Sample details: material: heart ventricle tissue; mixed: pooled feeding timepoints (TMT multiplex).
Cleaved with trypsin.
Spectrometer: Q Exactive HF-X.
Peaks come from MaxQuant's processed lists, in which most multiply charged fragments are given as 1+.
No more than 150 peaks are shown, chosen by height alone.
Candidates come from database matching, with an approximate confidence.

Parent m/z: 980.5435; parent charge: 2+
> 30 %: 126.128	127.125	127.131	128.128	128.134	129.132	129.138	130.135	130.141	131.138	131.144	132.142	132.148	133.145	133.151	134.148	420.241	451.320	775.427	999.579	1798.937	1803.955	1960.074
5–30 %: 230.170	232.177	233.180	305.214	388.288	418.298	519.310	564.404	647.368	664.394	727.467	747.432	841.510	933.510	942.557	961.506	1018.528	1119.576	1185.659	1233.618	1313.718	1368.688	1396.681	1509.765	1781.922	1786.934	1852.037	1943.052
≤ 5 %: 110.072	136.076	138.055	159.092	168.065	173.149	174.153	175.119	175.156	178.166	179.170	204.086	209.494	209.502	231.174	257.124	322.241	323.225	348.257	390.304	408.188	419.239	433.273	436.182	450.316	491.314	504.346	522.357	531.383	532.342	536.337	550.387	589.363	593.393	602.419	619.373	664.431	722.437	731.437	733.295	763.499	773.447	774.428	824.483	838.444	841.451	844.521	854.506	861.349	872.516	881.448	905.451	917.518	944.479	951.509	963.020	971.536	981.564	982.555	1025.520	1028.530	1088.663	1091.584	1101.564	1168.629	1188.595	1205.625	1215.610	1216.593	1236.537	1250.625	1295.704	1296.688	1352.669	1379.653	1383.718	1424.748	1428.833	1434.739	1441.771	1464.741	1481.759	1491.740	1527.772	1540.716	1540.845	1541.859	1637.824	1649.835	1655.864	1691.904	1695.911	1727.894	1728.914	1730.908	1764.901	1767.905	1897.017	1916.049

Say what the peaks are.
1960.074: precursor, 133.151: tag reporter, 134.148: tag reporter, 131.138: tag reporter, 131.144: tag reporter, 128.128: tag reporter, 451.320: y1, 133.145: tag reporter, 132.142: tag reporter, 132.148: tag reporter, 130.135: tag reporter, 129.132: tag reporter, 130.141: tag reporter, 127.125: tag reporter, 126.128: tag reporter, 129.138: tag reporter, 775.427: b4, 420.241: b1, 127.131: tag reporter, 128.134: tag reporter, 999.579: y6, 647.368: b3, 564.404: y2, 961.506: b5, 519.310: b2, 1185.659: y7, 1396.681: b9, 727.467: y3, 305.214: tag ion, 1509.765: b10, 1233.618: b8, 841.510: y4, 933.510: a5, 1018.528: b6, 942.557: y5, 1119.576: b7, 1313.718: y8, 747.432: a4, 1368.688: a9, 491.314: a2, 619.373: a3, 1296.688: y8-NH3, 1441.771: y9, 1540.845: y10, 971.536: precursor-H2O 2+, 1424.748: y9-NH3, 136.076: imm. Y, 159.092: imm. W, 1168.629: y7-NH3, 1541.859: y10 isotope, 1379.653: b9-NH3, 1215.610: b8-H2O, 982.555: y6-NH3, 1101.564: b7-H2O, 1216.593: b8-NH3, 436.182: int GTNY, 1091.584: a7, 1295.704: y8-H2O, 257.124: int QQ, 944.479: b5-NH3, 1205.625: a8, 824.483: y4-NH3

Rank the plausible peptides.
[TMTpro]-DVQQWGTNYIK[TMTpro] [high, 99%]

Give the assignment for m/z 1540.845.
For m/z 1540.845, the assignment is y10: the last 10 residues (VQQWGTNYIK), charge 1+.

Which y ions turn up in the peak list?
y1, y2, y3, y4, y5, y6, y7, y8, y9 and y10.